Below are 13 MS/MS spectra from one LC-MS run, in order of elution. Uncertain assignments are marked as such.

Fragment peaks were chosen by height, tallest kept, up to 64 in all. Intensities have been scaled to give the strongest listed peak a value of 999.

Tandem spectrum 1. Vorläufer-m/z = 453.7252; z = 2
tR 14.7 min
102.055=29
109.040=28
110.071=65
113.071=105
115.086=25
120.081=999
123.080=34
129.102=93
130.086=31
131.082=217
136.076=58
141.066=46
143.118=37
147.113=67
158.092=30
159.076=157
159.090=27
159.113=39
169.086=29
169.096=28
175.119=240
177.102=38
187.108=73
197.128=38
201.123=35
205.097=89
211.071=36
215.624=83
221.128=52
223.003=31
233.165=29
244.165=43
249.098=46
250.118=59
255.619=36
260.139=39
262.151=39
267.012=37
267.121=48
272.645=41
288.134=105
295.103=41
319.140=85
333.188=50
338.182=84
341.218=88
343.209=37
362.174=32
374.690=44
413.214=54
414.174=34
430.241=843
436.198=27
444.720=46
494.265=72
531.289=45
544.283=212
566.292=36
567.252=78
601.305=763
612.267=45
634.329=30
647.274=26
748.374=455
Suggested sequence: GTFGNPASR (99%)
Modified residues: none
Calculated monoisotopic mass: 905.4355 Da
Precursor mass error: +0.4 ppm
Explained intensity: 71%
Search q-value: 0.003
Precursor neutral mass: 905.436 Da
Peaks accounted for: 120.08 (imm(F)), 430.24 (y4), 601.31 (y6), 748.37 (y7), 175.12 (y1), 131.08 (a2), 544.28 (y5), 159.08 (b2), 288.13 (b3-H2O), 205.10 (internal-FG), 319.14 (internal-FGN), 215.62 (y4++), 413.21 (y4-NH3), 333.19 (y3), 444.72 (prec-H2O++), 141.07 (b2-H2O), 374.69 (y7++), 272.65 (y5++), 262.15 (y2), 177.10 (internal-FG-CO), 158.09 (y1-NH3), 169.10 (internal-PA)

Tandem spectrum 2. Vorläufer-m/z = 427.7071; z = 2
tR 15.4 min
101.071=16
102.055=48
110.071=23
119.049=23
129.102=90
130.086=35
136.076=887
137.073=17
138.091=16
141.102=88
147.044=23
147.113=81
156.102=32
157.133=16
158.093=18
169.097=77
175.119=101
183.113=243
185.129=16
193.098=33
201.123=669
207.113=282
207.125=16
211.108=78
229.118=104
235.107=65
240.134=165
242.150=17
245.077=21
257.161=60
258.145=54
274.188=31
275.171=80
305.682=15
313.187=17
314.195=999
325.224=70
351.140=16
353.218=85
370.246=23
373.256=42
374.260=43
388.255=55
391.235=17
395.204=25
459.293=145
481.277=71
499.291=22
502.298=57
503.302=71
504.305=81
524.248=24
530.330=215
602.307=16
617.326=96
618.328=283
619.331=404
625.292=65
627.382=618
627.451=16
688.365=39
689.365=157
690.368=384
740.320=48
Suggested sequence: LDTEGYR as its M+1 isotope (75%)
Precursor neutral mass: 853.400 Da (M+1 peak)
Peaks accounted for: 136.08 (imm(Y)), 201.12 (a2), 229.12 (b2), 175.12 (y1), 211.11 (b2-H2O), 625.29 (y5), 102.06 (imm(E)), 740.32 (y6), 395.20 (y3), 524.25 (y4), 158.09 (y1-NH3)

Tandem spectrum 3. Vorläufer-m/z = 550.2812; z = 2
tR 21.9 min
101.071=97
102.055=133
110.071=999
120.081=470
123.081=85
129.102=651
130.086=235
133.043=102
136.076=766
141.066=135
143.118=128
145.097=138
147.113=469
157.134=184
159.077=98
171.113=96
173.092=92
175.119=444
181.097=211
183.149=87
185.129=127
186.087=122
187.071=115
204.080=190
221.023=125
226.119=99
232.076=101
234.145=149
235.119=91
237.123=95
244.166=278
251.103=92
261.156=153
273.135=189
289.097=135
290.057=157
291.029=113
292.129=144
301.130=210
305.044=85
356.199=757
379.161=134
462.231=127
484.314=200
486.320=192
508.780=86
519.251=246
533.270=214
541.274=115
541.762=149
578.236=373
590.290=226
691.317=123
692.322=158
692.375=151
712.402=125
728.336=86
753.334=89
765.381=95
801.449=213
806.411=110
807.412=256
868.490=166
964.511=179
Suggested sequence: C[Carbamidomethyl]AGVHDILSK (85%)
Modified residues: carbamidomethylation on C1
Calculated monoisotopic mass: 1098.5492 Da
Precursor mass error: -1.2 ppm
Explained intensity: 27%
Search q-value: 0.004
Precursor neutral mass: 1098.548 Da
Peaks accounted for: 110.07 (imm(H)), 129.10 (y1-H2O), 147.11 (y1), 130.09 (y1-NH3), 204.08 (a2), 868.49 (y8), 234.15 (y2), 289.10 (b3), 712.40 (y6), 541.27 (prec-H2O++), 133.04 (a1), 232.08 (b2), 753.33 (b7)

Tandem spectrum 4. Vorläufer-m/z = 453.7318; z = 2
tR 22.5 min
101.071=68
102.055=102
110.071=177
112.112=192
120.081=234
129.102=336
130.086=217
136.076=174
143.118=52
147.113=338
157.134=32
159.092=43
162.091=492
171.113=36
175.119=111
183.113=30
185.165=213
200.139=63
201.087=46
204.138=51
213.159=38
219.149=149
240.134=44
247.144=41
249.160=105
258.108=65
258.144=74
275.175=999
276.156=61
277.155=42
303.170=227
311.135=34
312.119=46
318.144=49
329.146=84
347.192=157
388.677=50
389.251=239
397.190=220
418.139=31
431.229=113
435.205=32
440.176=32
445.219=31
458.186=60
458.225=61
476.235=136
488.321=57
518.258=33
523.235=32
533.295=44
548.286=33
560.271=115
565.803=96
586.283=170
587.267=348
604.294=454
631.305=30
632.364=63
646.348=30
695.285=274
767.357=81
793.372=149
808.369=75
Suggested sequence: [Delta:H(2)C(2)]-LYQEAEK (70%)
Precursor neutral mass: 905.449 Da
Peaks accounted for: 275.18 (a2), 604.29 (y5), 587.27 (y5-NH3), 147.11 (y1), 129.10 (y1-H2O), 303.17 (b2), 130.09 (y1-NH3), 112.11 (a1), 136.08 (imm(Y)), 586.28 (y5-H2O), 347.19 (y3), 476.24 (y4), 560.27 (b4), 431.23 (b3), 102.06 (imm(E)), 329.15 (internal-QEA), 767.36 (y6), 258.14 (y2-H2O), 101.07 (imm(Q)), 258.11 (internal-QE), 276.16 (y2), 458.23 (y4-H2O), 458.19 (internal-QEAE), 201.09 (internal-EA), 311.14 (internal-QEA-H2O), 445.22 (prec-NH3++), 631.31 (b5)

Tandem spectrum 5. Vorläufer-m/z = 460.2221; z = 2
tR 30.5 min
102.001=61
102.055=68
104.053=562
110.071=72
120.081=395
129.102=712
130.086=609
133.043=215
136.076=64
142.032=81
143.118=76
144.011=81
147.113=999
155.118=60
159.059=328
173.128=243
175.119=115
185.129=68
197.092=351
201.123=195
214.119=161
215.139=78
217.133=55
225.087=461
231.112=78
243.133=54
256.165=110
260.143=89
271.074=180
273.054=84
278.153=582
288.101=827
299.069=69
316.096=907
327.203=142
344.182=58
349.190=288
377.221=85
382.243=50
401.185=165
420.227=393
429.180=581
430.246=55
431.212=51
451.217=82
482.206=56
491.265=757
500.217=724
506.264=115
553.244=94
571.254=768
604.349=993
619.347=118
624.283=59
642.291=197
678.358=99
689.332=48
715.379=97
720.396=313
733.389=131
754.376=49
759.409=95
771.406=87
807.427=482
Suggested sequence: [Delta:H(2)C(2)]-C[Carbamidomethyl]ELAAAMK (90%)
Modified residues: an acetaldehyde adduct on the N-terminus and carbamidomethylation on C1
Calculated monoisotopic mass: 918.4303 Da
Precursor mass error: -0.7 ppm
Explained intensity: 73%
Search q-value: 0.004
Precursor neutral mass: 918.430 Da
Peaks accounted for: 147.11 (y1), 604.35 (y6), 316.10 (b2), 288.10 (a2), 571.25 (b5), 491.27 (y5), 500.22 (b4), 129.10 (y1-H2O), 130.09 (y1-NH3), 278.15 (y2), 429.18 (b3), 104.05 (imm(M)), 420.23 (y4), 159.06 (a1), 349.19 (y3), 133.04 (imm(C(cam))), 642.29 (b6), 401.19 (a3), 214.12 (internal-AAA), 327.20 (internal-LAAA), 733.39 (y7), 256.17 (internal-LAA), 715.38 (y7-H2O), 553.24 (b5-H2O), 260.14 (y2-H2O), 451.22 (prec-H2O++), 215.14 (internal-EL-CO), 185.13 (internal-LA), 102.06 (imm(E)), 624.28 (b6-H2O), 482.21 (b4-H2O), 243.13 (internal-EL)

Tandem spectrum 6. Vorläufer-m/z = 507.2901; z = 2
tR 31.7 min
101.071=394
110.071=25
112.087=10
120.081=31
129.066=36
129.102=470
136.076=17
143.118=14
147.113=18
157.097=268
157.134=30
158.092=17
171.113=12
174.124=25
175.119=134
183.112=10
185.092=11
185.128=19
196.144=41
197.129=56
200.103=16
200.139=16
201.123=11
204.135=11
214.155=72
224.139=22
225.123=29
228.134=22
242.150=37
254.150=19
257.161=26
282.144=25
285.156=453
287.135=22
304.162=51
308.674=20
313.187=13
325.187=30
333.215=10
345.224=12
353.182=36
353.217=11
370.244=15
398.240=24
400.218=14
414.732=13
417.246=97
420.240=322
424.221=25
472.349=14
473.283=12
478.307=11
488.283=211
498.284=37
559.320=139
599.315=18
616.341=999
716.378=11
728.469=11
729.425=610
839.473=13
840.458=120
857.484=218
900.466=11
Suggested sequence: GVQLGAALER (99%)
Modified residues: none
Calculated monoisotopic mass: 1012.5665 Da
Precursor mass error: -0.9 ppm
Explained intensity: 90%
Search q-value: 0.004
Precursor neutral mass: 1012.566 Da
Peaks accounted for: 616.34 (y6), 729.43 (y7), 129.10 (a2), 285.16 (b3), 101.07 (imm(Q)), 420.24 (y8-H2O++), 157.10 (b2), 857.48 (y8), 488.28 (y4), 559.32 (y5), 175.12 (y1), 840.46 (y8-NH3), 417.25 (y3), 214.16 (internal-QL-CO), 304.16 (y2), 242.15 (internal-QL), 498.28 (prec-H2O++), 129.07 (internal-GA), 157.13 (internal-AL-CO), 257.16 (a3), 398.24 (b4), 228.13 (internal-VQ), 287.14 (y2-NH3), 308.67 (y6++), 185.13 (internal-AL), 599.32 (y6-NH3), 158.09 (y1-NH3), 200.10 (internal-GAA), 200.14 (internal-VQ-CO), 370.24 (a4), 400.22 (y3-NH3), 143.12 (internal-LG-CO), 313.19 (internal-LGAA), 171.11 (internal-LG), 112.09 (imm(R-NH3))

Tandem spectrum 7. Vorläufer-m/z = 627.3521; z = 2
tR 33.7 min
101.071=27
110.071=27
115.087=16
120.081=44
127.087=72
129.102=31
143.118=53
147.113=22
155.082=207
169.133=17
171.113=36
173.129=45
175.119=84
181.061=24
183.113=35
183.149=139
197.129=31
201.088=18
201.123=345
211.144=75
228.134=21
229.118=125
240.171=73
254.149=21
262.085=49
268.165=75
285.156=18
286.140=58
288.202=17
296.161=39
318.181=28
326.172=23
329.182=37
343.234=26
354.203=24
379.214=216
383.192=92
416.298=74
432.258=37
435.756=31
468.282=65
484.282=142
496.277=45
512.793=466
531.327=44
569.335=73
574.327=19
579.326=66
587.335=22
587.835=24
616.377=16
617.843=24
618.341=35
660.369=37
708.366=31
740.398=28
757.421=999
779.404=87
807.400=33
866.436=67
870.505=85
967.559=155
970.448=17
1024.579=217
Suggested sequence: DLGPLPEDKLR as its M+1 isotope (99%)
Modified residues: none
Calculated monoisotopic mass: 1251.6823 Da
Explained intensity: 79%
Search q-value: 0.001
Precursor neutral mass: 1252.690 Da (M+1 peak)
Peaks accounted for: 757.42 (y6), 512.79 (y9++), 201.12 (a2), 1024.58 (y9), 379.21 (y6++), 155.08 (internal-GP), 967.56 (y8), 484.28 (y8++), 183.15 (internal-PL-CO), 229.12 (b2), 383.19 (b4), 870.51 (y7), 175.12 (y1), 268.17 (internal-LGP), 211.14 (internal-PL), 416.30 (y3), 569.34 (y10++), 127.09 (internal-GP-CO), 468.28 (a5), 286.14 (b3), 143.12 (internal-LG-CO), 496.28 (b5), 531.33 (y4), 660.37 (y5), 171.11 (internal-LG), 618.34 (prec-NH3++), 435.76 (y7++), 740.40 (y6-NH3), 617.84 (prec-H2O++), 288.20 (y2)

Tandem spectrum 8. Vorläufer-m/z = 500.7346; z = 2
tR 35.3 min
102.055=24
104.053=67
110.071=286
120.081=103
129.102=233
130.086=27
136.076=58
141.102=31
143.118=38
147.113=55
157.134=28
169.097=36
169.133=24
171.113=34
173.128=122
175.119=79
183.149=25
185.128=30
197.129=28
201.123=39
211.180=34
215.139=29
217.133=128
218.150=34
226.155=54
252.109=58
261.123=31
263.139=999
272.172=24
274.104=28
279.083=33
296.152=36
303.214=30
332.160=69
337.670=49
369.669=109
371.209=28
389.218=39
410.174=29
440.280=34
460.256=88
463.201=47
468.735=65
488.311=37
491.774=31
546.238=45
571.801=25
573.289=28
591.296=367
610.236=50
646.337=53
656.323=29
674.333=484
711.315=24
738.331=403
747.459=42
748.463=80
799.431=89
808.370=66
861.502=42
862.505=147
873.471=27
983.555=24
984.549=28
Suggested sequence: KPYAMM[Oxidation]PF (98%)
Modified residues: oxidation on M6
Calculated monoisotopic mass: 999.4558 Da
Precursor mass error: -1.1 ppm
Explained intensity: 59%
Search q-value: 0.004
Precursor neutral mass: 999.455 Da
Peaks accounted for: 263.14 (y2), 674.33 (b6-CH4SO), 738.33 (b6), 591.30 (b5), 369.67 (b6++), 120.08 (imm(F)), 460.26 (b4), 332.16 (internal-PYA), 104.05 (imm(M)), 808.37 (y7-CH4SO), 468.74 (prec-CH4SO++), 136.08 (imm(Y)), 226.16 (b2), 610.24 (internal-PYAMM[Oxidation]), 463.20 (internal-PYAM), 389.22 (b3), 296.15 (b5++), 279.08 (internal-MM[Oxidation]), 261.12 (internal-PY), 410.17 (y3), 573.29 (b5-H2O), 371.21 (b3-H2O), 711.32 (y6-CH4SO)

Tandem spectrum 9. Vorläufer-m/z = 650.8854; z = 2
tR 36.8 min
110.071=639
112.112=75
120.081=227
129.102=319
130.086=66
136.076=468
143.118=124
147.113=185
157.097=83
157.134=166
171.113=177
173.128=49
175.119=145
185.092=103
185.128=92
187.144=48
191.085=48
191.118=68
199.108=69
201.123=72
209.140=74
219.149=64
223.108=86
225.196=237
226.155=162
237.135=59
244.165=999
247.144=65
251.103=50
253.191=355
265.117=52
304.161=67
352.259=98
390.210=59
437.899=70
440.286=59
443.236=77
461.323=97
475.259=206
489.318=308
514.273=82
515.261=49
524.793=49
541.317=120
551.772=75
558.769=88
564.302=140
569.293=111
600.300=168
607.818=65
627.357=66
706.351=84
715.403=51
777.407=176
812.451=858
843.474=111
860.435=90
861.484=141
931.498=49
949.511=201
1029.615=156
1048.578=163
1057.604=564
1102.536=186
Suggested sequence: [Delta:H(2)C(2)]-LLVHPSTSPVPK (80%)
Precursor neutral mass: 1299.756 Da
Peaks accounted for: 244.17 (y2), 812.45 (y8), 110.07 (imm(H)), 1057.60 (b10), 253.19 (b2), 129.10 (y1-H2O), 489.32 (b4), 225.20 (a2), 475.26 (y9++), 949.51 (y9), 147.11 (y1), 1048.58 (y10), 226.16 (y2-H2O), 1029.62 (a10), 861.48 (b8), 843.47 (b8-H2O), 569.29 (internal-PSTSPV), 185.09 (internal-PS), 352.26 (b3), 461.32 (a4), 157.10 (internal-PS-CO), 112.11 (a1), 209.14 (internal-VH-CO), 130.09 (y1-NH3), 440.29 (y4), 237.14 (internal-VH), 715.40 (y7), 524.79 (y10++), 931.50 (y9-H2O)

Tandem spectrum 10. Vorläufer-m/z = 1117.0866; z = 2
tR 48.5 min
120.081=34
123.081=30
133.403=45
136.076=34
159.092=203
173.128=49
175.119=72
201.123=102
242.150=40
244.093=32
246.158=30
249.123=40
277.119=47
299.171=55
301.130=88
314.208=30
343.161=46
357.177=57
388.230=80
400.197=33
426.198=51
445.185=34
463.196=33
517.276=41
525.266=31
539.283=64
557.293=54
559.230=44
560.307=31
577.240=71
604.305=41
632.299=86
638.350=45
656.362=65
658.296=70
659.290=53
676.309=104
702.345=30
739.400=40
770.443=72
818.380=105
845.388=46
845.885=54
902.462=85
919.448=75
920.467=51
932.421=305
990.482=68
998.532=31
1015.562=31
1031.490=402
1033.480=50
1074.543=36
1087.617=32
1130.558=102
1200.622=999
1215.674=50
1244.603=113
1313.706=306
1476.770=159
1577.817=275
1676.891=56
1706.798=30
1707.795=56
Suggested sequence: TVIN[Deamidated]QVTYLPIASEVTDVNR (60%); TVINQ[Deamidated]VTYLPIASEVTDVNR (35%)
The peaks do not settle the modification site.
Precursor neutral mass: 2232.159 Da
Peaks accounted for, assuming the first: 1200.62 (y11), 1313.71 (y12), 1577.82 (y14), 1476.77 (y13), 201.12 (b2), 902.46 (b8-H2O), 388.23 (y3), 919.45 (y8), 175.12 (y1), 990.48 (y9), 656.36 (b6), 539.28 (b5-H2O), 357.18 (internal-IN[Deamidated]Q), 1676.89 (y15), 557.29 (b5), 920.47 (b8), 173.13 (a2), 343.16 (internal-N[Deamidated]QV), 638.35 (b6-H2O), 604.31 (y5), 739.40 (b7-H2O), 136.08 (imm(Y)), 244.09 (internal-N[Deamidated]Q), 314.21 (b3)

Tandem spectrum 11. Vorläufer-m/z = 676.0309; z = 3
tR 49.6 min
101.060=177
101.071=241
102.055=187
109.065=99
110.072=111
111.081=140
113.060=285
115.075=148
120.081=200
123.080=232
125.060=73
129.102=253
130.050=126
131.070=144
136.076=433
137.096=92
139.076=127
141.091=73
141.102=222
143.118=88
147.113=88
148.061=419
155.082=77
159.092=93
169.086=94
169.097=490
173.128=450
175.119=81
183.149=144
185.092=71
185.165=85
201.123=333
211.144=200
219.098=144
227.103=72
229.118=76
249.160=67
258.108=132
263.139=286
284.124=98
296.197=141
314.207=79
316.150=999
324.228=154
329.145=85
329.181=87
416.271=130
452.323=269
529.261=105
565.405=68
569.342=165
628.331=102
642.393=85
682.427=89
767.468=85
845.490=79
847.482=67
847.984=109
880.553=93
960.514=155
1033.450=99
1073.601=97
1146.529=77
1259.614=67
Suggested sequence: SLQEAVM[Oxidation]EEIIKPILPAE (99%)
Modified residues: oxidation on M7
Calculated monoisotopic mass: 2025.0704 Da
Precursor mass error: +0.2 ppm
Explained intensity: 39%
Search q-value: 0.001
Precursor neutral mass: 2025.071 Da
Peaks accounted for: 316.15 (y3), 173.13 (a2), 148.06 (y1), 201.12 (b2), 452.32 (internal-IIKP), 101.07 (imm(Q)), 102.06 (imm(E)), 324.23 (internal-PIL), 219.10 (y2), 130.05 (y1-H2O), 529.26 (b5), 628.33 (b6), 1033.45 (b9), 880.55 (y8), 329.18 (b3), 767.47 (y7), 329.15 (internal-QEA), 1146.53 (b10), 1259.61 (b11)

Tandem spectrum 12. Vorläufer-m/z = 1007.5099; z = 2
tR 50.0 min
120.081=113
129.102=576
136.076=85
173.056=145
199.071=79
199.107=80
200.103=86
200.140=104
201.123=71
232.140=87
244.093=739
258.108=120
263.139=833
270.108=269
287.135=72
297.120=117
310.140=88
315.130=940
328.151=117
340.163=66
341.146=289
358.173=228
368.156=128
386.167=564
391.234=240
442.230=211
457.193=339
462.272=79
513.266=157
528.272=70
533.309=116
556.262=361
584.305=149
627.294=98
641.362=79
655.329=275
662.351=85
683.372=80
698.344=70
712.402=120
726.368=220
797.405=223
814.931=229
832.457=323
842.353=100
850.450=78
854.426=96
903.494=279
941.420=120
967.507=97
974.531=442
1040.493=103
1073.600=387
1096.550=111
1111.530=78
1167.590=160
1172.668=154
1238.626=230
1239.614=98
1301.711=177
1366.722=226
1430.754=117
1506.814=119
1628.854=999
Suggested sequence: DGAAAPTEEVVAAGLEAAKPF (99%)
Modified residues: none
Calculated monoisotopic mass: 2013.0055 Da
Precursor mass error: -0.1 ppm
Explained intensity: 69%
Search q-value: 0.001
Precursor neutral mass: 2013.005 Da
Peaks accounted for: 1628.85 (y16), 315.13 (b4), 263.14 (y2), 244.09 (b3), 386.17 (b5), 974.53 (y10), 1073.60 (y11), 556.26 (internal-PTEEV), 457.19 (internal-PTEE), 832.46 (y8), 903.49 (y9), 655.33 (internal-PTEEVV), 391.23 (y3), 814.93 (y16++), 358.17 (a5), 1301.71 (y13), 1172.67 (y12), 173.06 (b2), 368.16 (b5-H2O), 941.42 (b10), 1430.75 (y14), 297.12 (b4-H2O), 328.15 (internal-PTE), 533.31 (y5), 120.08 (imm(F)), 200.14 (internal-AK), 1040.49 (b11), 842.35 (b9), 310.14 (internal-PTE-H2O), 200.10 (internal-GAA), 662.35 (y6), 199.11 (internal-PT), 462.27 (y4), 850.45 (y17++), 1111.53 (b12), 287.14 (a4)

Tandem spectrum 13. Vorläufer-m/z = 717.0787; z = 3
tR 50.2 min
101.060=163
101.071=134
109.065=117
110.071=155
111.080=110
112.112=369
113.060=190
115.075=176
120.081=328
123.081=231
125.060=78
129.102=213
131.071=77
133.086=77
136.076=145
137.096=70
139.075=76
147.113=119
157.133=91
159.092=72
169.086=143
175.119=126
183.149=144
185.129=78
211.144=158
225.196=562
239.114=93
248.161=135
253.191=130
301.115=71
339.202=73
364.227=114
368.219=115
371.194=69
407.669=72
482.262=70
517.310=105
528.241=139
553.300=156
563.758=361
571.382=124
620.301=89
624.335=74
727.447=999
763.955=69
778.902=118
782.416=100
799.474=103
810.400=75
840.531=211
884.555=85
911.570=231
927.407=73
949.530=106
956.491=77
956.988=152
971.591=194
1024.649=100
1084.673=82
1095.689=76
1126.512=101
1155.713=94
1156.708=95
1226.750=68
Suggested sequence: [Delta:H(2)C(2)]-LLDNAAADLAAISGQKPLITK (85%)
Modified residues: an acetaldehyde adduct on the N-terminus
Calculated monoisotopic mass: 2148.2154 Da
Precursor mass error: -0.5 ppm
Explained intensity: 32%
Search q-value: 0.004
Precursor neutral mass: 2148.214 Da
Peaks accounted for: 225.20 (a2), 112.11 (a1), 129.10 (y1-H2O), 971.59 (y9), 553.30 (b5), 248.16 (y2), 101.07 (imm(Q)), 253.19 (b2), 571.38 (y5), 147.11 (y1), 368.22 (b3), 1156.71 (y11 iso1), 1155.71 (y11), 884.56 (y8), 1084.67 (y10), 810.40 (b8), 624.34 (b6), 301.12 (internal-DNA), 482.26 (b4), 371.19 (internal-AADL), 1226.75 (y12)

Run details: The protein sample was treated with trypsin for digestion. MS/MS on Orbitrap Exploris 480, fragmentation by HCD.